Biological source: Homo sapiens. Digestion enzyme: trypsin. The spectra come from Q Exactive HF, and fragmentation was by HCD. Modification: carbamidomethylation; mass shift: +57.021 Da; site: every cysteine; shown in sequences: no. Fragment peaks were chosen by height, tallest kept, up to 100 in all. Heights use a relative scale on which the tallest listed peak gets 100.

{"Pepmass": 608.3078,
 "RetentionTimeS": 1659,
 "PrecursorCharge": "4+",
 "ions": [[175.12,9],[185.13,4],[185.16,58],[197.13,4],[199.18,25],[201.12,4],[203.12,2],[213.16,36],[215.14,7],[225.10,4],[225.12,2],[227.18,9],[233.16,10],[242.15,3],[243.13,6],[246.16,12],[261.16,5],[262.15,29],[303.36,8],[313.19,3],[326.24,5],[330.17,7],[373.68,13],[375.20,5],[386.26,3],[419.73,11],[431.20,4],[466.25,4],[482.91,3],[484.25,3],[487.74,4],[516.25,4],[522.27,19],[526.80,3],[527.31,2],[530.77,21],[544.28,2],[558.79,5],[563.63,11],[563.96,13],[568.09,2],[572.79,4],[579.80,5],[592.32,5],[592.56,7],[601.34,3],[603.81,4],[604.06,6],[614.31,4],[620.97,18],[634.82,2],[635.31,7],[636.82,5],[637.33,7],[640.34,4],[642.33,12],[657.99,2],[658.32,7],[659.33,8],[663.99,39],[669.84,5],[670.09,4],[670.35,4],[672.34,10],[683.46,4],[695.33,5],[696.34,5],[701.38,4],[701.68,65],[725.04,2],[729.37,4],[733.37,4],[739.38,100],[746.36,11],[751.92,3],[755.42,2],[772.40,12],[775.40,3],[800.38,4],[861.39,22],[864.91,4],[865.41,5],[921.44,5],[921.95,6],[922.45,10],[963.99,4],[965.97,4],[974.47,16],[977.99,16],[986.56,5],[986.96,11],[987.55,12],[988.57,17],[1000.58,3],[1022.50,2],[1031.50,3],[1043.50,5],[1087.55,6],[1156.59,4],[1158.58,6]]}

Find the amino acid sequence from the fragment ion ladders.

Given a precursor m/z of 608.3078 and a charge of 4+, the neutral mass equals 2429.202 Da.

y series (read from the C-terminus; start 19.018, water plus a proton):
y1 175.12: +156.10 = R
y2 246.16: +71.04 = A
y3 375.20: +129.04 = E
y4 522.27: +147.07 = F
y5 659.33: +137.06 = H
y6 746.36: +87.03 = S
y7 861.39: +115.03 = D
y8 974.47: +113.08 = L/I
y9 1087.55: +113.08 = L/I
y10 1158.58: +71.03 = A
Delta mass, final y ion to intact peptide (MH+): 1271.63 = an unresolved gap

Start at 1.007 (a proton) and follow the b series from the N-terminus:
b ion 527.31: +526.30 = an unresolved gap
b ion 642.33: +115.02 = D
b ion 755.42: +113.09 = L/I
b ion 1031.50: +276.08 = a gap consistent with E + M(+15.99)

The complement of y 1158.58 lies 241.14 from b 1031.50: a gap consistent with L/I + Q

The steps fix <gap 526.30>DL<gap 276.08><gap 241.14>ALLDSHFEAR, where a mass stands for residues that they leave open. L stands for leucine or isoleucine, which have the same mass.

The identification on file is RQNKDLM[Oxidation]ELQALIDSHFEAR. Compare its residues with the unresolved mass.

Gap 526.30 -> RQNK (526.298)
Gap 276.08 -> M[Oxidation]E (276.078)
Gap 241.14 -> LQ (241.143)
Its calculated mass is 2429.212 Da, and the precursor gives 2429.202.

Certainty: high
Peak annotations:
- 175.12: y1
- 246.16: y2
- 313.19: internal-LQA
- 330.17: y5++
- 373.68: y6++
- 375.20: y3
- 431.20: y7++
- 487.74: y8++
- 516.25: b8++
- 522.27: y4
- 527.31: b4
- 544.28: y9++
- 572.79: b9++
- 579.80: y10++
- 603.81: precursor-H2O++++
- 604.06: precursor-NH3++++
- 634.82: y11-H2O++
- 635.31: y16+++
- 636.82: b10++
- 637.33: b10++ isotope
- 642.33: b5
- 659.33: y5
- 672.34: b11++
- 746.36: y6
- 755.42: b6
- 861.39: y7
- 974.47: y8
- 1031.50: b8
- 1087.55: y9
- 1158.58: y10